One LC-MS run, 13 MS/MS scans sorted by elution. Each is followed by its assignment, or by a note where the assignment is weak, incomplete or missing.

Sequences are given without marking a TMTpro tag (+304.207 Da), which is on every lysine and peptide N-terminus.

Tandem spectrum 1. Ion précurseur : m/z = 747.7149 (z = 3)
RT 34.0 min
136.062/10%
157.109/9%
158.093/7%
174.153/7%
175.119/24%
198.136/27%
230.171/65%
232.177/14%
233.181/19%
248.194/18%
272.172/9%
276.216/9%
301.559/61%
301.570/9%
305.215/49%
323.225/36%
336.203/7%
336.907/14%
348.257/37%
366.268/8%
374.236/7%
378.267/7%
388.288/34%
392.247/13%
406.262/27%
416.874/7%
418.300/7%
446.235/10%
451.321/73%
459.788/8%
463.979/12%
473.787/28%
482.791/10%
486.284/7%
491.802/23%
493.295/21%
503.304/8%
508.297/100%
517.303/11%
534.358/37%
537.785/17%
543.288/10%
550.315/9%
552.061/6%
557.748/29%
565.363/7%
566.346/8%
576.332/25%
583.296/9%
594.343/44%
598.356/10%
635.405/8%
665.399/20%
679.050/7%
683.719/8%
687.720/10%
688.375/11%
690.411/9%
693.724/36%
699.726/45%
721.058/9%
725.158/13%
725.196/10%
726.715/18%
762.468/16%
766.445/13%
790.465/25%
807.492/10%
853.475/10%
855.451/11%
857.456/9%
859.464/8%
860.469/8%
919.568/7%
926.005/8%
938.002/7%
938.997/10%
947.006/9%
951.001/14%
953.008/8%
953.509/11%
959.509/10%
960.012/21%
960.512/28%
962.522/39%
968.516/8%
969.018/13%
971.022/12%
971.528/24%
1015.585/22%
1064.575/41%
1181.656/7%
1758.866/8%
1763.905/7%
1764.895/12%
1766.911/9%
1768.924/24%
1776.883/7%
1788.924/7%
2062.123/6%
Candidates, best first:
1. TSTPVRS[+79.9663]PGGSTMM[+15.9949]K: high
2. TSTPVRSPGGS[+79.9663]TMM[+15.9949]K: very low
3. TSTPVRSPGGST[+79.9663]MM[+15.9949]K: very low
Taxon: Mus musculus | Observed mass: 2240.123 Da
What each peak is, assuming the first: 305.215 (cleaved tag) | 378.267 (a1) | 406.262 (b1) | 451.321 (y1) | 473.787 (b6^2) | 493.295 (b2) | 508.297 (b7-H3PO4^2) | 534.358 (y2-CH4SO) | 566.346 (a3) | 576.332 (b3-H2O) | 594.343 (b3) | 598.356 (y2) | 665.399 (y3-CH4SO) | 762.468 (a5) | 766.445 (y4-CH4SO) | 790.465 (b5) | 853.475 (y5-CH4SO) | 1015.585 (b7-H3PO4) | 1064.575 (y8-CH4SO)

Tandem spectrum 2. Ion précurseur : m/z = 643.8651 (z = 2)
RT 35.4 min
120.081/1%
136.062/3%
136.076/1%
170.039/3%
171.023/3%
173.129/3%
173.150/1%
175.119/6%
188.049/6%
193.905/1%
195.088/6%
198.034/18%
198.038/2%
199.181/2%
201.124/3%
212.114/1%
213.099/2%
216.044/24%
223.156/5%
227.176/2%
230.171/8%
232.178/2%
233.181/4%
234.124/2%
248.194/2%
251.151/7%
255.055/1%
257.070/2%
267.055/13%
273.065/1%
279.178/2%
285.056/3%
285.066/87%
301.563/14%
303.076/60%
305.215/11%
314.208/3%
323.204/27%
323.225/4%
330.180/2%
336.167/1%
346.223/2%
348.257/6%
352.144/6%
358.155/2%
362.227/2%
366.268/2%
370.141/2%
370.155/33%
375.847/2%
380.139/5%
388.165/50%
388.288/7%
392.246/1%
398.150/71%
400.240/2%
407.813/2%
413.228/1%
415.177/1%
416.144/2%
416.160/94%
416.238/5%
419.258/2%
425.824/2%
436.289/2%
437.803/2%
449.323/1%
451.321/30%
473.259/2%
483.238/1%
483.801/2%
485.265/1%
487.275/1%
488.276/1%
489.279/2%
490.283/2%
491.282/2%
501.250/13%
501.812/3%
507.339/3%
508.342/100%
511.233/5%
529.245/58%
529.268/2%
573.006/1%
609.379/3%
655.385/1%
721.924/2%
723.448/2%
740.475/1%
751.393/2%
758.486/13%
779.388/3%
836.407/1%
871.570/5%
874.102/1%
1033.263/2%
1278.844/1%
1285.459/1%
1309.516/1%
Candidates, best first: no reliable match
Observed mass: 1285.716 Da

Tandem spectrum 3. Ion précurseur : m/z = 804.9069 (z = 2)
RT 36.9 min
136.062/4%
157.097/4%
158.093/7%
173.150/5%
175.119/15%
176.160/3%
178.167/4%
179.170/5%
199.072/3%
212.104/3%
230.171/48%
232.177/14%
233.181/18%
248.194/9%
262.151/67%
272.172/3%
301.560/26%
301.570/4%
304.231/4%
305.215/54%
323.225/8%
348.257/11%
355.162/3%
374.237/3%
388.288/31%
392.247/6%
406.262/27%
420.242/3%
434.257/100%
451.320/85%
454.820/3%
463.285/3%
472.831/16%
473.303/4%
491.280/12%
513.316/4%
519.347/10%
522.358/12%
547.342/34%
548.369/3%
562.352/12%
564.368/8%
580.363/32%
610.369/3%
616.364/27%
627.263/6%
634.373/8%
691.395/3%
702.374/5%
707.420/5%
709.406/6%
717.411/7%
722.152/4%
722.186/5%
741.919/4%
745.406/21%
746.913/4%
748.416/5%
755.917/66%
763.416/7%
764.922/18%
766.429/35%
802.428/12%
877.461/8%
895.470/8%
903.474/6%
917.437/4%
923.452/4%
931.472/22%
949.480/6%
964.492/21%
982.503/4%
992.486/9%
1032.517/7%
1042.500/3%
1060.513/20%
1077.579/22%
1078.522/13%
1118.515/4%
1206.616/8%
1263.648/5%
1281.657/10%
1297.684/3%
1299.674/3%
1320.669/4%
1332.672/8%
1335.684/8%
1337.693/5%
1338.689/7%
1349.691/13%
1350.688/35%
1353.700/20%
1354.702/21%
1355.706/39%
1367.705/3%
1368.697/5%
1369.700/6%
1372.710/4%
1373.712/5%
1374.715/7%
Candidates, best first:
1. ELS[+79.9663]EGEEK: very high
Taxon: Mus musculus | Observed mass: 1607.799 Da
What each peak is: 305.215 (cleaved tag) | 406.262 (a1) | 434.257 (b1) | 451.320 (y1) | 519.347 (a2) | 547.342 (b2) | 562.352 (y2-H2O) | 580.363 (y2) | 616.364 (b3-H3PO4) | 691.395 (y3-H2O) | 709.406 (y3) | 745.406 (b4-H3PO4) | 748.416 (y4-H2O) | 755.917 (parent-H3PO4^2) | 766.429 (y4) | 802.428 (b5-H3PO4) | 877.461 (y5-H2O) | 895.470 (y5) | 931.472 (b6-H3PO4) | 964.492 (y6-H3PO4) | 1060.513 (b7-H3PO4) | 1077.579 (y7-H3PO4)

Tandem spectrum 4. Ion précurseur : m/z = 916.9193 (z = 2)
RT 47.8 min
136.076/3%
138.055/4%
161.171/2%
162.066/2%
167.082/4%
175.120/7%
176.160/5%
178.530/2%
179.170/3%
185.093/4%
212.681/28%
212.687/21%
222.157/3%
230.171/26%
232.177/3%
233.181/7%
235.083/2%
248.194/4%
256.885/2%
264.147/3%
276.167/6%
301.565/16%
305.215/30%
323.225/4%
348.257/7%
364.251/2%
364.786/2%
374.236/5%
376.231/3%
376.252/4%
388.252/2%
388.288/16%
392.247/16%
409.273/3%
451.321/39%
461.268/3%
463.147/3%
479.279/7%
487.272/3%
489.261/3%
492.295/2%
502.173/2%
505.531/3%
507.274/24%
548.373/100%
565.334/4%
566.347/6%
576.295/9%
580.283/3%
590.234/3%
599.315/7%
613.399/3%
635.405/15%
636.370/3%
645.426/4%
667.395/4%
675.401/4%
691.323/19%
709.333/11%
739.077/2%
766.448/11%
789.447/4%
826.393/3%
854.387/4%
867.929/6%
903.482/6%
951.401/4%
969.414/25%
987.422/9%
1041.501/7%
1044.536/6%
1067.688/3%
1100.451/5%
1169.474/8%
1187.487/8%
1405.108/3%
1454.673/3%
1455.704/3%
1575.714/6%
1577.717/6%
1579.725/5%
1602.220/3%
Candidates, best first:
1. SDS[+79.9663]DYDMSPK: very high
Taxon: Mus musculus | Observed mass: 1831.824 Da
What each peak is: 136.076 (Imm-Y) | 167.082 (int. SP-H2O) | 185.093 (int. SP) | 305.215 (cleaved tag) | 364.251 (a1) | 392.247 (b1) | 451.321 (y1) | 479.279 (a2) | 489.261 (b2-H2O) | 507.274 (b2) | 548.373 (y2) | 576.295 (b3-H3PO4) | 580.283 (y7^2) | 635.405 (y3) | 691.323 (b4-H3PO4) | 766.448 (y4) | 854.387 (b5-H3PO4) | 867.929 (parent-H3PO4^2) | 969.414 (b6-H3PO4) | 1044.536 (y6) | 1100.451 (b7-H3PO4) | 1187.487 (b8-H3PO4)

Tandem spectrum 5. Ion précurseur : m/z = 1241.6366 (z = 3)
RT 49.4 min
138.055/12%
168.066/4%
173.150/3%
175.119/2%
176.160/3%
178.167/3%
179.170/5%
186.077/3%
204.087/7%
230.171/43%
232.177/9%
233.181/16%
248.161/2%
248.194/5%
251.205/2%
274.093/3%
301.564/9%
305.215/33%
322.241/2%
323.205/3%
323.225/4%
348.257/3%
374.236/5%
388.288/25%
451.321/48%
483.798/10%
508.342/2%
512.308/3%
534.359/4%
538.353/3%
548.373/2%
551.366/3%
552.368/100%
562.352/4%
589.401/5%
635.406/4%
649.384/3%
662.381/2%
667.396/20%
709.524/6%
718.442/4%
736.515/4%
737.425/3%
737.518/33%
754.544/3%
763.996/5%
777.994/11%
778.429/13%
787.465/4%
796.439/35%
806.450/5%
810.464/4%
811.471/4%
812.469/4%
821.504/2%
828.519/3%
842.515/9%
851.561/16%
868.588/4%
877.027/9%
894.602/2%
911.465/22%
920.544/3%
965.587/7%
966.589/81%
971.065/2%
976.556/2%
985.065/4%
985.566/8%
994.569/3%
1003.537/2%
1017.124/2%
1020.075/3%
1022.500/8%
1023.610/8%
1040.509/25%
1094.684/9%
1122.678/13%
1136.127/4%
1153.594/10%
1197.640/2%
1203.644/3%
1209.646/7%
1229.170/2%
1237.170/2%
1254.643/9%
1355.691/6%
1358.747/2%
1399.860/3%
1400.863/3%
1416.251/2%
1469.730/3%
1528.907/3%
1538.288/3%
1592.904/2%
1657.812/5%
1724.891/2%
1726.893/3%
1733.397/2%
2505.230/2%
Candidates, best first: not identified
Observed mass: 3721.888 Da

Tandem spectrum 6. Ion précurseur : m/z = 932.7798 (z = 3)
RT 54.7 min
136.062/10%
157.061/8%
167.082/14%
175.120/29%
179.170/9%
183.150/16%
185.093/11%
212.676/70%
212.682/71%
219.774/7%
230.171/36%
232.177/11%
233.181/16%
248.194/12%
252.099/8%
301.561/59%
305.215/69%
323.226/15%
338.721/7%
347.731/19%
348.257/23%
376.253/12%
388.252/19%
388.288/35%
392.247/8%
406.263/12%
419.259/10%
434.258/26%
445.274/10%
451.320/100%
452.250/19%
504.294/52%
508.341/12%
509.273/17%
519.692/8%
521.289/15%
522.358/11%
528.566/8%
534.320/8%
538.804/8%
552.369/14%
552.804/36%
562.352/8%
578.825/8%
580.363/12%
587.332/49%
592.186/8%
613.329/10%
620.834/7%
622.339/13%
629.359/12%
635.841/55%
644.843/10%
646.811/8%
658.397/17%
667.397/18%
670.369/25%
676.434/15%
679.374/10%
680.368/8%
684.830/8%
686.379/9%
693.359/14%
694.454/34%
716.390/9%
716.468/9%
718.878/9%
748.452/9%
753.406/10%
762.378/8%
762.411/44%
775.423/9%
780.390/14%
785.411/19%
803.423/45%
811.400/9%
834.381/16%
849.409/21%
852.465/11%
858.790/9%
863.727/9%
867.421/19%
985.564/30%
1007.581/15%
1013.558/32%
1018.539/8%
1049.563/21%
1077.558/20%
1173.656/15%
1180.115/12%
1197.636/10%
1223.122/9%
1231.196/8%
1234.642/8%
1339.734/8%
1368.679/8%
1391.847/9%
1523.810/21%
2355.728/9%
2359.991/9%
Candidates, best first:
1. M[+15.9949]GPSSSPIPS[+79.9663]PSPS[+79.9663]PTDSKR: moderate
2. M[+15.9949]GPSSSPIPSPS[+79.9663]PS[+79.9663]PTDSKR: very low
Taxon: Mus musculus | Observed mass: 2795.318 Da
What each peak is, assuming the first: 175.120 (y1) | 305.215 (cleaved tag) | 347.731 (y3^2) | 445.274 (b2-CH4SO) | 452.250 (b1) | 504.294 (y6^2) | 509.273 (b2) | 538.804 (y7-H3PO4^2) | 587.332 (y8-H3PO4^2) | 629.359 (b4-CH4SO) | 679.374 (y10-H3PO4^2) | 693.359 (b4) | 694.454 (y3) | 716.390 (b5-CH4SO) | 762.378 (b5-H2O) | 780.390 (b5) | 803.423 (b6-CH4SO) | 811.400 (y12-H3PO4^2) | 849.409 (b6-H2O) | 867.421 (b6) | 1007.581 (y6) | 1013.558 (b8-CH4SO) | 1049.563 (a8) | 1077.558 (b8) | 1173.656 (y8-H3PO4)

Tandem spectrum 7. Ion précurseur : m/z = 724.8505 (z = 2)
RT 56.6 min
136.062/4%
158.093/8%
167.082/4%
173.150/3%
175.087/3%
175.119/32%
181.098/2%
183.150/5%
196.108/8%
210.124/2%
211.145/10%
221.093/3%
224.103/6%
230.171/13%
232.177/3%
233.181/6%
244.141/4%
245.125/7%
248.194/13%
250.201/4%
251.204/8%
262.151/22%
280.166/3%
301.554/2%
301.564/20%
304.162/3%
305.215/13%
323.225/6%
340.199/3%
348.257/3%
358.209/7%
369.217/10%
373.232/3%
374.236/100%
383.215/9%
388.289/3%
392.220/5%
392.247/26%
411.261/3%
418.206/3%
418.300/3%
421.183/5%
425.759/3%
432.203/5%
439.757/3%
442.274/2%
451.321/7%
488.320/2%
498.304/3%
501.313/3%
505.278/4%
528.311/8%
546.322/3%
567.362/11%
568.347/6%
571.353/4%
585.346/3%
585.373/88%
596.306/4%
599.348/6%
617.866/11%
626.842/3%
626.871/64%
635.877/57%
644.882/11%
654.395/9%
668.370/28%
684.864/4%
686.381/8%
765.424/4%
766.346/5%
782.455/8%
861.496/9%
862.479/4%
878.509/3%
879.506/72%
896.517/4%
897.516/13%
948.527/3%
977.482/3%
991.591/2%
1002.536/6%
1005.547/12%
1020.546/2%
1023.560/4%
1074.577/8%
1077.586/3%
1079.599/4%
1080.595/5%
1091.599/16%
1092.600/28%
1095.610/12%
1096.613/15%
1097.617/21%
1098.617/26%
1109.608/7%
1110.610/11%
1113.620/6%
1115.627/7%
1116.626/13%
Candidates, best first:
1. S[+79.9663]PGAS[+79.9663]PLLSR: very high
Observed mass: 1447.686 Da
What each peak is: 158.093 (y1-NH3) | 175.119 (y1) | 244.141 (y2-H2O) | 245.125 (y2-NH3) | 262.151 (y2) | 305.215 (cleaved tag) | 358.209 (y3-NH3) | 411.261 (int. PLLS) | 432.203 (y8-NH3^2) | 488.320 (y4) | 528.311 (b3-H3PO4) | 567.362 (y5-H2O) | 568.347 (y5-NH3) | 585.373 (y5) | 599.348 (b4-H3PO4) | 654.395 (y6-H3PO4) | 766.346 (b5-H3PO4) | 782.455 (y8-H3PO4) | 879.506 (y9-H3PO4) | 977.482 (y9)

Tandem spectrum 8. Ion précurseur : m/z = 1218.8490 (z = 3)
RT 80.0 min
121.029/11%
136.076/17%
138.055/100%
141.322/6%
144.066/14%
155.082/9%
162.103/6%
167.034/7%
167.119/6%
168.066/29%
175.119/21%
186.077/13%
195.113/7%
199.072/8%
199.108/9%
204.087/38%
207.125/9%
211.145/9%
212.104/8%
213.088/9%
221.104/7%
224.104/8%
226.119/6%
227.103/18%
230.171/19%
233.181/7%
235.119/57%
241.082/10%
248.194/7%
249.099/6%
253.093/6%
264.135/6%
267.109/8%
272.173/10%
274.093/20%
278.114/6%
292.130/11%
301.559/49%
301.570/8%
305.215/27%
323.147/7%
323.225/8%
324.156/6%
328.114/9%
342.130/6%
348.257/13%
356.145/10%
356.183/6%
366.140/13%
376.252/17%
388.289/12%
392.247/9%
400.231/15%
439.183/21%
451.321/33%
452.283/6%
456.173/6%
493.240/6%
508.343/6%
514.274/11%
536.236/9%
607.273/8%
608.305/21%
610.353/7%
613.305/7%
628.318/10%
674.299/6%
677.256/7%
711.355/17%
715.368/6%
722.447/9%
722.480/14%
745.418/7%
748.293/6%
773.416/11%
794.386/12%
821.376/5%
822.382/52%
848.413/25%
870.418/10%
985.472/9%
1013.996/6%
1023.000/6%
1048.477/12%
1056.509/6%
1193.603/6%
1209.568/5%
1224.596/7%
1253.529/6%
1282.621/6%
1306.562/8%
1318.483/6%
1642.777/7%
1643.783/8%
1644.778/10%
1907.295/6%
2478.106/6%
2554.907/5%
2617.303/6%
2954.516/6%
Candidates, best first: unknown
Observed mass: 3653.525 Da

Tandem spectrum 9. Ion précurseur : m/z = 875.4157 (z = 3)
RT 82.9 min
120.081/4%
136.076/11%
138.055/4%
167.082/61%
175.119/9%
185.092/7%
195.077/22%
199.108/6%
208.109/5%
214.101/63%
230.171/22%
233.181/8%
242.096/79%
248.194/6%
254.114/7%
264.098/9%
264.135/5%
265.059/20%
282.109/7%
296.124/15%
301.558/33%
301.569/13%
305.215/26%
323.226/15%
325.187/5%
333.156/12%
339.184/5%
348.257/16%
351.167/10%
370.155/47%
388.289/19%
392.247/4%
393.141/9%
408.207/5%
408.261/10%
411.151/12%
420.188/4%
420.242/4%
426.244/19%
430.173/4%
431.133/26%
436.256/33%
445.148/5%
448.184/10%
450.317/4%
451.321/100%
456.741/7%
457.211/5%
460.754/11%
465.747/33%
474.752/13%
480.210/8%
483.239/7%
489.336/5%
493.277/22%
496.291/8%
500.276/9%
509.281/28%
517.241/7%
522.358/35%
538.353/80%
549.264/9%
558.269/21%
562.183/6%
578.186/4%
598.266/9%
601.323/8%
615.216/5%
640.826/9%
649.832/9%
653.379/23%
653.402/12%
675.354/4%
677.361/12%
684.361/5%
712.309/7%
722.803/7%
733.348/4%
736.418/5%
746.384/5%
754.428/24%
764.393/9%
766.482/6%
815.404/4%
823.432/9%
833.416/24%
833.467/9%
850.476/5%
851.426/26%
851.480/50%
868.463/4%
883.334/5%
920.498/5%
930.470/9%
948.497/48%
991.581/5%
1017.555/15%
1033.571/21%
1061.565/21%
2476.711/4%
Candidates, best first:
1. MGPSSSPIPS[+79.9663]PSPS[+79.9663]PTDSK: high
2. MGPSSSPIPSPS[+79.9663]PS[+79.9663]PTDSK: very low
Taxon: Mus musculus | Observed mass: 2623.225 Da
What each peak is, assuming the first: 305.215 (cleaved tag) | 408.261 (a1) | 426.244 (y5^2) | 436.256 (b1) | 451.321 (y1) | 460.754 (y6-H3PO4^2) | 493.277 (b2) | 509.281 (y7-H3PO4^2) | 538.353 (y2) | 549.264 (y7-H2O^2) | 558.269 (y7^2) | 578.186 (int. PS[+79.9663]PTD) | 601.323 (y9-H3PO4^2) | 653.379 (y3) | 677.361 (b4) | 733.348 (y11-H3PO4^2) | 736.418 (y4-H2O) | 746.384 (b5-H2O) | 754.428 (y4) | 764.393 (b5) | 823.432 (a6) | 833.416 (b6-H2O) | 833.467 (y5-H2O) | 851.426 (b6) | 851.480 (y5) | 920.498 (y6-H3PO4) | 930.470 (b7-H2O) | 1017.555 (y7-H3PO4) | 1033.571 (a8) | 1061.565 (b8)

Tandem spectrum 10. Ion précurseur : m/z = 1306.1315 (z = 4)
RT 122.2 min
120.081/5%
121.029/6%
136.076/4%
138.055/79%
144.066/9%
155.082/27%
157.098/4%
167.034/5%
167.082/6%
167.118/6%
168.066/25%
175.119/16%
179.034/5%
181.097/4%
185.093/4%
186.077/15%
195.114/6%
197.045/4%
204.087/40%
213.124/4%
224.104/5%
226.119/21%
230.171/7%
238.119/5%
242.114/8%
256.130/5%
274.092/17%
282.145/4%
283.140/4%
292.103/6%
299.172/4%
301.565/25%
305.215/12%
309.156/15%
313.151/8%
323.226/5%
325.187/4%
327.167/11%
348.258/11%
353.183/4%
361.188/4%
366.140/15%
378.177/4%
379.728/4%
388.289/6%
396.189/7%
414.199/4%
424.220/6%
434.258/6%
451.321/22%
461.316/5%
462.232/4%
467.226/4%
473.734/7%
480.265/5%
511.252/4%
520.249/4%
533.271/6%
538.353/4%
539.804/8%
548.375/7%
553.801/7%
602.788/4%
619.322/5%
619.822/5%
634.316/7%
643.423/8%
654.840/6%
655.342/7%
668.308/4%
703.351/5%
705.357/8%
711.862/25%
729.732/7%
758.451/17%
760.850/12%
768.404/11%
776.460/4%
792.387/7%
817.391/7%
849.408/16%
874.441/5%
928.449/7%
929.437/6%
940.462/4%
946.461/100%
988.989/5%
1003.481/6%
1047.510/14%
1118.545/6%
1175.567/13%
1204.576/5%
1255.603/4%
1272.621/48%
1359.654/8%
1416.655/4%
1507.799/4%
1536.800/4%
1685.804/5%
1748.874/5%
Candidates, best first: no peptide assigned
Observed mass: 5220.497 Da

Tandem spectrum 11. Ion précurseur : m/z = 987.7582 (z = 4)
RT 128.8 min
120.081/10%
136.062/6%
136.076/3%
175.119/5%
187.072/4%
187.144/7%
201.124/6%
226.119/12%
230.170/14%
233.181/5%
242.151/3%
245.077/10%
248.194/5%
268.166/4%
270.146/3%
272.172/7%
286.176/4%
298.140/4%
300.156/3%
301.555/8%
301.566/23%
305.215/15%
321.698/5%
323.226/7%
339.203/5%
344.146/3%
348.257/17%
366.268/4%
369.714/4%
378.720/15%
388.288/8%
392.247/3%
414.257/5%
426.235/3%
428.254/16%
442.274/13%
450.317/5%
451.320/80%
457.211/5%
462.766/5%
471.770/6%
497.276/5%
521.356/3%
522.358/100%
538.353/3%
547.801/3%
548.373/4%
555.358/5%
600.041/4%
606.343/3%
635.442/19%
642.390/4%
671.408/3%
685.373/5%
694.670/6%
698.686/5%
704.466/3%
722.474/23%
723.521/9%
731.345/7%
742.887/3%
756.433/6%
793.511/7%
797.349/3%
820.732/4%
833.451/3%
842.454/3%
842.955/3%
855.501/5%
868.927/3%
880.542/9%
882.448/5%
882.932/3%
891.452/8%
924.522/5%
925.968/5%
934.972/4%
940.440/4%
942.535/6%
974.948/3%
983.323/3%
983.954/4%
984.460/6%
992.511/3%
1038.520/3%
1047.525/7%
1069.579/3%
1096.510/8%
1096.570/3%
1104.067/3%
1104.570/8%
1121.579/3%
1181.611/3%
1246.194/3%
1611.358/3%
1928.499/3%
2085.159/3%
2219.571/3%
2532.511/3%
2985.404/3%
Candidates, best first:
1. HLSNVSST[+79.9663]GSIDM[+15.9949]VDSPQLATLADEVSASLAK: very low
2. HLSNVSS[+79.9663]TGSIDM[+15.9949]VDSPQLATLADEVSASLAK: very low
3. HLSNVSSTGS[+79.9663]IDM[+15.9949]VDSPQLATLADEVSASLAK: very low
Taxon: Mus musculus | Observed mass: 3947.004 Da
What each peak is, assuming the first: 187.072 (int. AD) | 201.124 (int. LS) | 226.119 (int. PQ) | 242.151 (int. QL) | 245.077 (int. DE) | 268.166 (int. LAT-H2O) | 286.176 (int. LAT) | 300.156 (int. LAD) | 305.215 (cleaved tag) | 321.698 (b3^2) | 339.203 (int. PQL) | 344.146 (int. DEV) | 369.714 (b4-H2O^2) | 378.720 (b4^2) | 426.235 (int. SPQL) | 428.254 (b5^2) | 442.274 (b1) | 451.320 (y1) | 462.766 (b6-H2O^2) | 471.770 (b6^2) | 522.358 (y2) | 555.358 (b2) | 635.442 (y3) | 642.390 (b3) | 685.373 (b11-H3PO4^2) | 704.466 (y4-H2O) | 722.474 (y4) | 742.887 (b12-H3PO4^2) | 756.433 (b4) | 793.511 (y5) | 855.501 (b5) | 880.542 (y6) | 924.522 (b6-H2O) | 942.535 (b6)

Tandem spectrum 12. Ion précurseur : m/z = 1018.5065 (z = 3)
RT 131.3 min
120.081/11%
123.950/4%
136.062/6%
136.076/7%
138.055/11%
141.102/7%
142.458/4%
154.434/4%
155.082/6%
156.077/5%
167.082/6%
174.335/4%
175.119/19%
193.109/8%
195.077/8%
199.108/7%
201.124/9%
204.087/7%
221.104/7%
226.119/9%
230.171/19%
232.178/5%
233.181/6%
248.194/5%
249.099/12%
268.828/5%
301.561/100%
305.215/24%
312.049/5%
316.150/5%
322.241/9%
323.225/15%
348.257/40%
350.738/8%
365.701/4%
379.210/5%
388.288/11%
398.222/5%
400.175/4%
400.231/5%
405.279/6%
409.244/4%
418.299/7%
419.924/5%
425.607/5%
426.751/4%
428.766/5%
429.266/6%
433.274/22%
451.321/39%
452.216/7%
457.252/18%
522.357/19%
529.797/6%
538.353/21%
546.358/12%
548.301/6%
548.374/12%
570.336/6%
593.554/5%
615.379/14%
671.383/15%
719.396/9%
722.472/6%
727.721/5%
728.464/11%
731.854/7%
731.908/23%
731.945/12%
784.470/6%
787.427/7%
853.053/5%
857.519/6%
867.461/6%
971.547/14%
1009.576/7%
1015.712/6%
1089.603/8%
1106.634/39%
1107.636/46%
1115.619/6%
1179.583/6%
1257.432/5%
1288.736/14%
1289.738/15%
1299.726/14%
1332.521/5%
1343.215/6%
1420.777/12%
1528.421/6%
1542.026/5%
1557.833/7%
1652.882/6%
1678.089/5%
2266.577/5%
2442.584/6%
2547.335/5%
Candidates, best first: no reliable match
Observed mass: 3052.498 Da

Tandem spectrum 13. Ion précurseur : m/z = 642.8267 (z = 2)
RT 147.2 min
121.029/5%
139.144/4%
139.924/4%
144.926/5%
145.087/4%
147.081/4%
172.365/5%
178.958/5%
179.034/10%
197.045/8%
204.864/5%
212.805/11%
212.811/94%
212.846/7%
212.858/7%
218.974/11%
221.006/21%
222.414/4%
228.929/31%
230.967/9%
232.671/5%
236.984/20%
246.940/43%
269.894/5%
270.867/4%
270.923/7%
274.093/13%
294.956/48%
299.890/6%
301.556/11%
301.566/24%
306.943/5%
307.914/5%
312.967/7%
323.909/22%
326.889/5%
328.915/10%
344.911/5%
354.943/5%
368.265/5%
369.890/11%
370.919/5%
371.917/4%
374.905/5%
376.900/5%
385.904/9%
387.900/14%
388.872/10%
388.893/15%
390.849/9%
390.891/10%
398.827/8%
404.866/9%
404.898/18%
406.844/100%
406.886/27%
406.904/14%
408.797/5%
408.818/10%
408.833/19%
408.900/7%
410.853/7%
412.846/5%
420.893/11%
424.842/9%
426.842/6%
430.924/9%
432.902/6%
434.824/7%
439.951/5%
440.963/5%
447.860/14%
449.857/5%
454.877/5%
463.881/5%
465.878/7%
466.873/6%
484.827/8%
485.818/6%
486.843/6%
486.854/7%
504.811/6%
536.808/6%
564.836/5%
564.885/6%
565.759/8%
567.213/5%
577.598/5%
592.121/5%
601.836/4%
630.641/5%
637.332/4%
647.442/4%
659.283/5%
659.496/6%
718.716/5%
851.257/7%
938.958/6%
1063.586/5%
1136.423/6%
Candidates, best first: unassigned
Observed mass: 1283.639 Da

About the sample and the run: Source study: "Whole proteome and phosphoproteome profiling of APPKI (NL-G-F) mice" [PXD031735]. The analysed material came from Mus musculus. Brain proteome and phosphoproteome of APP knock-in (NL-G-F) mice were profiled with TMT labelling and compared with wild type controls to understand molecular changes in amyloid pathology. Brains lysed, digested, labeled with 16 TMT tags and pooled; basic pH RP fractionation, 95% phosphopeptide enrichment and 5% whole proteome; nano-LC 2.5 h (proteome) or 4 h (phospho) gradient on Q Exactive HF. Recorded for this sample: material: brain. For digestion, trypsin was used. Instrument: Q Exactive HF (fragmentation by HCD).